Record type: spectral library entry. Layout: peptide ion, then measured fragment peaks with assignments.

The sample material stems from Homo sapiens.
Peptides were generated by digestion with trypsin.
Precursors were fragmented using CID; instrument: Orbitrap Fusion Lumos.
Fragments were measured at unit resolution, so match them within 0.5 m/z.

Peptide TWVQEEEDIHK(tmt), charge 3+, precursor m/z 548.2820
187.09 2
257.20 1
260.20 9 a2
270.20 2
288.20 20 b2
313.82 3
371.28 1
376.36 2 y1
387.23 4 b3
435.78 2
452.72 3 y9^3+
500.36 5
513.39 2 y2
514.69 3 y10^3+
515.40 1
516.39 1
521.58 2
527.09 13
536.44 1
555.83 2
564.92 9 y7^2+
620.22 13 y8-H2O^2+ or y8-NH3^2+
621.01 1
628.95 26 y8^2+
660.86 2
669.43 2 y9-H2O^2+
678.47 100 y9^2+
1017.47 1 b8
P(correct): 99%